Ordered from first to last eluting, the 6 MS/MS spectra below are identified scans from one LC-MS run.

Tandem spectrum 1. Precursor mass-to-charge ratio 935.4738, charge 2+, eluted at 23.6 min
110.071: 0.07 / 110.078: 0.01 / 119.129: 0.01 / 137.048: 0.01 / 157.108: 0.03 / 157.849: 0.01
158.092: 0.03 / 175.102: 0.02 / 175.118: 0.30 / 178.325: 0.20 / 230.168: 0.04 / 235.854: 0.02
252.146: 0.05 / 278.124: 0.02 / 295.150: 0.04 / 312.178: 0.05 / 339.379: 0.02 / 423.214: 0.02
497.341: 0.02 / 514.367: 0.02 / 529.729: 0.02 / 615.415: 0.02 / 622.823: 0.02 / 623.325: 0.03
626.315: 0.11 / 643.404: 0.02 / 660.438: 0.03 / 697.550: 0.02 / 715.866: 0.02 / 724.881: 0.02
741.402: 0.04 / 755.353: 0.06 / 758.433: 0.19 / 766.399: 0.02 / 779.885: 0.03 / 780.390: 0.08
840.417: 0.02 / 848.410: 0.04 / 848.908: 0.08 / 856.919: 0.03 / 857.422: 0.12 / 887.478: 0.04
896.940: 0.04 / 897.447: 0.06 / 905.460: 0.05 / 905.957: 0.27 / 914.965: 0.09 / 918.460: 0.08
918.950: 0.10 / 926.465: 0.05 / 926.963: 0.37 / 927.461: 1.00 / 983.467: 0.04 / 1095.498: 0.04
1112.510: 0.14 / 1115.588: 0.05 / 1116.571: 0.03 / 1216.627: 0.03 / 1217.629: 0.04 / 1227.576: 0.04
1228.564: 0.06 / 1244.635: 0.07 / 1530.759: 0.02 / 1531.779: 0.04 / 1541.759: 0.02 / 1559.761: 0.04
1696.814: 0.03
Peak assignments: 175.118: y1 +R; 312.178: y2 +H; 626.315: y4 +WQ; 755.353: y5 +E; 983.467: y7 +VE; 1112.510: y8 +E; 857.422: y11++ +K(+229.16)ED; 514.367: b2 +RK(+229.16); 643.404: b3 +E; 758.433: b4 +D; 887.478: b5 +E; 1115.588: b7 +VE; 1244.635: b8 +E; 622.823: b8++; 715.866: b9++ +W; 779.885: b10++ +Q; 848.410: b11++ +H; 157.108: y1-H2O; 158.092: y1-NH3; 295.150: y2-NH3; 423.214: y3-NH3; 1095.498: y8-NH3; 1696.814: y11-NH3; 848.908: y11-NH3++; 497.341: b2-NH3; 741.402: b4-NH3; 1541.759: b10-NH3; 615.415: a3; 1216.627: a8; 926.465: precursor-H2O++; 926.963: precursor-NH3++; 110.071: imm(H); 230.168: tag ion; 1217.629: a8 M+1
Putative peptide: RK(+229.16)EDEVEEWQHR
Confidence in the match: almost certain, 99%
Could also be: nothing close
PTMs: a TMT 6/10/11-plex tag on K2
Precursor error: -0.1 ppm
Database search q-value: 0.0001
From protein: Ezrin (EZR, P15311)
Observed mass: 1868.933 Da
Stretches of unproven order: V6-E7

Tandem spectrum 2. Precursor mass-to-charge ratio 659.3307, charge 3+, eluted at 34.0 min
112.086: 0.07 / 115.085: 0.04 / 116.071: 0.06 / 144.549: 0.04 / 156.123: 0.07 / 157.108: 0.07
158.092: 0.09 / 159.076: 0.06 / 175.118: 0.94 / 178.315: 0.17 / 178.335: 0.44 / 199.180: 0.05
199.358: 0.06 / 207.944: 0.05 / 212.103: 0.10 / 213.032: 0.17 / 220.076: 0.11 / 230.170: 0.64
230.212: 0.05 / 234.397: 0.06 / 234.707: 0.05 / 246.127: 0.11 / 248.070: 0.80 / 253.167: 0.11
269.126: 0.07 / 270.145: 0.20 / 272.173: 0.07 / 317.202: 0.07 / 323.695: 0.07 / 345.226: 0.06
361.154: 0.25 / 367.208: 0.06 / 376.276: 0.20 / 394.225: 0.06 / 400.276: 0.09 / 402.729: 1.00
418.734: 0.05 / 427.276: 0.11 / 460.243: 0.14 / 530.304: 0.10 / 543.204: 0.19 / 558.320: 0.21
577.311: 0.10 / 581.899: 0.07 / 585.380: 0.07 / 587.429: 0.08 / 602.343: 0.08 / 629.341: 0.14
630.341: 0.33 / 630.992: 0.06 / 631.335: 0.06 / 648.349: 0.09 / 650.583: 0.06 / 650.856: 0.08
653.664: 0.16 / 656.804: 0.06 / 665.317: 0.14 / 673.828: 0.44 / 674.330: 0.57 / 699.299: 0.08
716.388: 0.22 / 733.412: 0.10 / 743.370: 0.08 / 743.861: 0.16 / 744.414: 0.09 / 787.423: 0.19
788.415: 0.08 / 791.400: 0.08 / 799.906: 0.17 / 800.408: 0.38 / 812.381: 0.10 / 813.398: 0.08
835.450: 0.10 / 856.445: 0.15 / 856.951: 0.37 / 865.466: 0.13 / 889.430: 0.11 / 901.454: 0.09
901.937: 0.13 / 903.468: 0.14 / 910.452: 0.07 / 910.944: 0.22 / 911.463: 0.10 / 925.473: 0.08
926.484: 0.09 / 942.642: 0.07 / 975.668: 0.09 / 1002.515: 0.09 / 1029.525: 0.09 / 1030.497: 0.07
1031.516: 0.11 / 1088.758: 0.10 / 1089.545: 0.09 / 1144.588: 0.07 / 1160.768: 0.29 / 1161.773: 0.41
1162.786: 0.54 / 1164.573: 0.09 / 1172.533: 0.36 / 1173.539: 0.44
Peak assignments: 175.118: y1 +R; 323.695: y5++; 733.412: y6 +S; 367.208: y6++; 402.729: y7++ +A; 460.243: y8++ +D; 673.828: y13++; 248.070: b2 +SC(+57.02); 361.154: b3 +I; 630.341: b5 +LR; 1172.533: b11; 157.108: y1-H2O; 158.092: y1-NH3; 427.276: y3-NH3; 558.320: y4-NH3; 716.388: y6-NH3; 787.423: y7-NH3; 665.317: y13-NH3++; 743.370: y14-NH3++; 799.906: y15-NH3++; 856.445: y16-NH3++; 910.452: b9-H2O; 656.804: b13-H2O++; 220.076: a2; 602.343: a5; 653.664: precursor-NH3+++; 212.103: PGG internal; 543.204: PGGSED internal; 112.086: imm(R-NH3); 674.330: y13++ M+1; 1173.539: b11 M+1
Putative peptide: SC(+57.02)ILRPGGSEDASAMLRR
Confidence in the match: highly likely, 90%
Could also be: nothing close
PTMs: carbamidomethylation on C2
Precursor error: -1.3 ppm
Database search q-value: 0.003
From protein: Thimet oligopeptidase (THOP1, P52888)
Observed mass: 1974.970 Da
Stretches of unproven order: S1-C2, L4-R5, P6-E10, A14-R17

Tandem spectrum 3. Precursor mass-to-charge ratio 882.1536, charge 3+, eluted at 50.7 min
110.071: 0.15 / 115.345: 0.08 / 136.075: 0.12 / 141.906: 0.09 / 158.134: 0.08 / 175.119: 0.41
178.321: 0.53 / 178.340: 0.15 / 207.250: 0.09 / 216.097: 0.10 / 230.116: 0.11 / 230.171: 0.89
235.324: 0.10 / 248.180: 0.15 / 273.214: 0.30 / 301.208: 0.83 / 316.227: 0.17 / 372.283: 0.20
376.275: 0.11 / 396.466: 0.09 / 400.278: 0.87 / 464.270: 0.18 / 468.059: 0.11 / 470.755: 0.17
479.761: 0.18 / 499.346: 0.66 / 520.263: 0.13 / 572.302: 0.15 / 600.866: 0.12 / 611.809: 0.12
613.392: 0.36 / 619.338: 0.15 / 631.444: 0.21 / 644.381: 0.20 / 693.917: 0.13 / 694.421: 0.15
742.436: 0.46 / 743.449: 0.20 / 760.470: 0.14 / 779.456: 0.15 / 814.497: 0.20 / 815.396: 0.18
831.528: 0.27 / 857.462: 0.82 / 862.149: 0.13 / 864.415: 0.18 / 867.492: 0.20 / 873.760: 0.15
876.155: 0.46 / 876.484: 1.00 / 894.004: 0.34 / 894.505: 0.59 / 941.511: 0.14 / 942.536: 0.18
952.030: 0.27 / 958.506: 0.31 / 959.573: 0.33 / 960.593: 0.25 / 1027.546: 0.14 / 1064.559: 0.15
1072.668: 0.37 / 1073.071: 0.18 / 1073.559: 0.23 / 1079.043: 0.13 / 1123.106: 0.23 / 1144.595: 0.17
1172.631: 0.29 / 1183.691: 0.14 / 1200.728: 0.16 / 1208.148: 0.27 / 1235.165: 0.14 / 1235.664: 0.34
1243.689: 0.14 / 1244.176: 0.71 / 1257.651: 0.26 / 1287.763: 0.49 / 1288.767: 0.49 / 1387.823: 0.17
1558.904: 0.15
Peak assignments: 175.119: y1 +R; 631.444: y3 +VK(+229.16); 316.227: y3++; 831.528: y5 +AE; 959.573: y6 +Q; 1072.668: y7 +L; 1200.728: y8 +Q; 600.866: y8++; 1287.763: y9 +S; 644.381: y9++; 693.917: y10++ +V; 779.456: y12++ +GN; 894.004: y14++ +TQ; 1073.071: y17++ +NED; 301.208: b1 +(+229.16)-A; 400.278: b2 +V; 499.346: b3 +V; 613.392: b4 +N; 742.436: b5 +E; 857.462: b6 +D; 958.506: b7 +T; 1257.651: b10 +QGN; 1235.165: b19++; 743.449: y4-NH3; 814.497: y5-NH3; 1183.691: y8-NH3; 1064.559: y17-NH3++; 273.214: a1; 372.283: a2; 876.155: precursor-NH3+++; 216.097: SQ internal; 230.116: TQ internal; 230.171: tag ion; 694.421: y10++ M+1; 876.484: precursor-NH3+++ M+1; 894.505: y14++ M+1; 1235.664: b19++ M+1; 1288.767: y9 M+1
Putative peptide: (+229.16)-AVVNEDTQGNVSQLQAEVK(+229.16)R selected as M+1
Confidence in the match: almost certain, 99%
Could also be: nothing close
PTMs: a TMT 6/10/11-plex tag on the N-terminus and a TMT 6/10/11-plex tag on K19
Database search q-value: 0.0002
From protein: Kinesin-like protein KIF15 (KIF15, Q9NS87)
Observed mass: 2643.439 Da (M+1 peak)
Stretches of unproven order: G9-N10, A16-E17, V18-K19

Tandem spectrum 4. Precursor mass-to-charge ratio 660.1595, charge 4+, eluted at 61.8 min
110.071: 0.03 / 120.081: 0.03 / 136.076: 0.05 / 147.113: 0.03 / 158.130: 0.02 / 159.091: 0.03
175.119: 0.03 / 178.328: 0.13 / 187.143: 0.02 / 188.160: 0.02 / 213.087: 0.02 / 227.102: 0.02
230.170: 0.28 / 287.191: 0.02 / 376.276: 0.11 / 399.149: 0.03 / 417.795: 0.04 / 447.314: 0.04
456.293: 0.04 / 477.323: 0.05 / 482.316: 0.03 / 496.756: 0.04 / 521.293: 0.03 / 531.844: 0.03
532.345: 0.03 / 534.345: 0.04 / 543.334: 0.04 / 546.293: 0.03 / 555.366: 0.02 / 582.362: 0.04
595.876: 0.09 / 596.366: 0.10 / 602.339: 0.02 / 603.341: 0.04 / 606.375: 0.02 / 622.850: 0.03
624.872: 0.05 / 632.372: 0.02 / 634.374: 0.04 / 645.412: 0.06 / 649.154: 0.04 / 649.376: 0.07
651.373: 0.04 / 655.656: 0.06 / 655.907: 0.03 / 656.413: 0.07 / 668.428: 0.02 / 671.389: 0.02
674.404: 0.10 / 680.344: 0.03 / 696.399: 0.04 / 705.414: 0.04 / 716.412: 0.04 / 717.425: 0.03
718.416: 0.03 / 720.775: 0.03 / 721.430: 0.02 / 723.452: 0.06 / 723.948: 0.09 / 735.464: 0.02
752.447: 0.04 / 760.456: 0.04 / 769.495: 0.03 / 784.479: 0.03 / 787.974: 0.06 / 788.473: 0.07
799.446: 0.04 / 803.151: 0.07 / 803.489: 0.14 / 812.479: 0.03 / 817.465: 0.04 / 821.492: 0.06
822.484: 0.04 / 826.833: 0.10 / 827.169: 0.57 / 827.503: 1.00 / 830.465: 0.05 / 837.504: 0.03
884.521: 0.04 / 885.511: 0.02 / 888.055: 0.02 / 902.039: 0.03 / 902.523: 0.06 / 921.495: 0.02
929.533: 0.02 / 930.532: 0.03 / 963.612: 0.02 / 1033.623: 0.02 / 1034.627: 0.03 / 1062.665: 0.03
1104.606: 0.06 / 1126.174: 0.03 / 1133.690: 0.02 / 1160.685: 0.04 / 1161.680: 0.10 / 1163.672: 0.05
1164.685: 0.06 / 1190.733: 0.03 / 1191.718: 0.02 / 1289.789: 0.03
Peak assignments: 376.276: y1 +K(+229.16); 477.323: y2 +T; 417.795: y3++ +K(+229.16); 963.612: y4 +E; 482.316: y4++; 1190.733: y7 +GAV; 595.876: y7++; 645.412: y8++ +V; 723.452: y10++ +GV; 668.428: y13+++ +AK(+229.16)E; 287.191: b1 +(+229.16)-G; 521.293: b3 +FS; 634.374: b4 +I; 705.414: b5 +A; 1062.665: b6 +K(+229.16); 531.844: b6++; 1191.718: b7 +E; 596.366: b7++; 624.872: b8++ +G; 674.404: b9++ +V; 723.948: b10++ +V; 752.447: b11++ +G; 787.974: b12++ +A; 837.504: b13++ +V; 902.039: b14++ +E; 720.775: b15+++ +K(+229.16); 655.656: precursor-NH3++++; 120.081: imm(F); 230.170: tag ion; 532.345: b6++ M+1; 655.907: precursor-NH3++++ M+1; 788.473: b12++ M+1
Putative peptide: (+229.16)-GFSIAK(+229.16)EGVVGAVEK(+229.16)TK(+229.16) selected as M+1
Confidence in the match: almost certain, 99%
Could also be: nothing close
PTMs: a TMT 6/10/11-plex tag on the N-terminus, a TMT 6/10/11-plex tag on K6, a TMT 6/10/11-plex tag on K15 and a TMT 6/10/11-plex tag on K17
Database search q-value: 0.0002
From protein: Gamma-synuclein (SNCG, O76070)
Observed mass: 2636.609 Da (M+1 peak)
Stretches of unproven order: F2-S3

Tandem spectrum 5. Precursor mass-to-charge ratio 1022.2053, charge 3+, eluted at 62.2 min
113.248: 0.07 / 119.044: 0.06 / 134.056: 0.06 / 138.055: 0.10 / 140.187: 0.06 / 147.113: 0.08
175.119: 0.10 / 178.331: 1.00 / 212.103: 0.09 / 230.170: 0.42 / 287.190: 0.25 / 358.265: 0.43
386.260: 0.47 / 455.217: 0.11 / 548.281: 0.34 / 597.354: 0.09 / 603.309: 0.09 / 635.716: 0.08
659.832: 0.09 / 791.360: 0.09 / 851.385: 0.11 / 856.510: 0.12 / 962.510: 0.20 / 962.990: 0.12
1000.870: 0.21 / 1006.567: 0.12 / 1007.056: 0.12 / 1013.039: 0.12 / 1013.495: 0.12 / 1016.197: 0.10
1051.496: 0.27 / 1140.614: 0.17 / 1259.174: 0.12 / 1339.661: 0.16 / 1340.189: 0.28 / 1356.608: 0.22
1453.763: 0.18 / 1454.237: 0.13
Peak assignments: 175.119: y1 +R; 548.281: y5; 851.385: y8 +STD; 1051.496: y10 +SL; 287.190: b1 +(+229.16)-G; 386.260: b2 +V; 597.354: b4 +PN; 1140.614: b9; 856.510: b12++ +TLK(+229.16); 1006.567: b15++ +GQD; 358.265: a2; 230.170: tag ion
Putative peptide: (+229.16)-GVPNVISEDTLK(+229.16)GQDSLSTDTGQSR selected as M+2
Confidence in the match: highly likely, 90%
Could also be: nothing close
PTMs: a TMT 6/10/11-plex tag on the N-terminus and a TMT 6/10/11-plex tag on K12
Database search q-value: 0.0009
From protein: FHF complex subunit HOOK interacting protein 2A (FHIP2A, Q5W0V3)
Observed mass: 3063.594 Da (M+2 peak)
Stretches of unproven order: P3-N4, V5-D9, T10-K12, G13-D15, S16-L17, S18-D20, T21-S24

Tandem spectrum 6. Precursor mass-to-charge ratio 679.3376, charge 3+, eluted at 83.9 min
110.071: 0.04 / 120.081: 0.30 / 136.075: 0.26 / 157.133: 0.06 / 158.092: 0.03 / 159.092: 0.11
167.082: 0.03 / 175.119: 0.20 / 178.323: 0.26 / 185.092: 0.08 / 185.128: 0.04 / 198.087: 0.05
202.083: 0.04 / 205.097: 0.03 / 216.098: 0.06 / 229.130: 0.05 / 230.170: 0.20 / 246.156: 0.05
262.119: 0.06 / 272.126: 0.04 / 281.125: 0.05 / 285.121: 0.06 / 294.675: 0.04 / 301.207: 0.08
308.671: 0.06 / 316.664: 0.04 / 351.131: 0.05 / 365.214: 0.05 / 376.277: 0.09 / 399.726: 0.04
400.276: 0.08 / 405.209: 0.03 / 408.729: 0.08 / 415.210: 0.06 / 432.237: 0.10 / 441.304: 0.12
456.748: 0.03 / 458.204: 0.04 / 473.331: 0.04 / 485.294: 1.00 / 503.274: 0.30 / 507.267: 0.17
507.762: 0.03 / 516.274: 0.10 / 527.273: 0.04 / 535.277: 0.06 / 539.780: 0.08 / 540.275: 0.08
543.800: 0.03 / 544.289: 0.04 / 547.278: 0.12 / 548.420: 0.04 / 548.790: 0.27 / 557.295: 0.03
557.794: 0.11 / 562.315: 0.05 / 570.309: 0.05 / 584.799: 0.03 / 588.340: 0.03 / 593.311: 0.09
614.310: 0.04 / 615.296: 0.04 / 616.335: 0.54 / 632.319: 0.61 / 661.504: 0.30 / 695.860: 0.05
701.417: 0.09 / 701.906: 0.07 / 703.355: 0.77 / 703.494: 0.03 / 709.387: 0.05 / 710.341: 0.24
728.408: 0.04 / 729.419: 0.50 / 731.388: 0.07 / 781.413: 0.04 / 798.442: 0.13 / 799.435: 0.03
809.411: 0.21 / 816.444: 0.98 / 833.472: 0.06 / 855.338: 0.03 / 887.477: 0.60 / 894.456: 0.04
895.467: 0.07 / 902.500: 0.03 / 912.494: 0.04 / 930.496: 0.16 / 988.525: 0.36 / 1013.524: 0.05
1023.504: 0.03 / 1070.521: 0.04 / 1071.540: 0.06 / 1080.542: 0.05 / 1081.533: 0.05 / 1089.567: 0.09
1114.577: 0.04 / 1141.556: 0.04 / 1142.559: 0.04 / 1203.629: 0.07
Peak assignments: 175.119: y1 +R; 632.319: y5; 316.664: y5++; 731.388: y6 +V; 894.456: y7 +Y; 540.275: y10++ +GGA; 547.278: b3 +(+229.16)-DMA; 710.341: b4 +Y; 809.411: b5 +V; 1070.521: b8 +FGG; 1141.556: b9 +A; 158.092: y1-NH3; 614.310: y5-H2O; 615.296: y5-NH3; 781.413: a5; 120.081: imm(F); 136.075: imm(Y); 230.170: tag ion; 895.467: y7 M+1; 1142.559: b9 M+1
Putative peptide: (+229.16)-DMAYVFGGAYVPLSC(+57.02)R selected as M+1
Confidence in the match: almost certain, 99%
Could also be: nothing close
PTMs: a TMT 6/10/11-plex tag on the N-terminus and carbamidomethylation on C15
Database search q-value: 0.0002
From protein: Vacuolar protein sorting-associated protein 33B (VPS33B, Q9H267)
Observed mass: 2034.991 Da (M+1 peak)
Stretches of unproven order: D1-A3, P12-C15

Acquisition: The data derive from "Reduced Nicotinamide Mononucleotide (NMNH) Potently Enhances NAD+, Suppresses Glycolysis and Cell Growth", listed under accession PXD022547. Organism(s): Homo sapiens. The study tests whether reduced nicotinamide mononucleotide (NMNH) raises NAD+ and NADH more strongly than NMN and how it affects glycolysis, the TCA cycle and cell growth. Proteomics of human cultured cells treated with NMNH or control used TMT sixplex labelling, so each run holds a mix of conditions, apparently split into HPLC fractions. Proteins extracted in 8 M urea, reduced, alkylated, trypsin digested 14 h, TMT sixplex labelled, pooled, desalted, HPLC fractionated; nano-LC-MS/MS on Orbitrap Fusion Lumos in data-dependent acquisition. The proteins had been digested by trypsin. Recorded with HCD fragmentation (instrument: Orbitrap Fusion Lumos).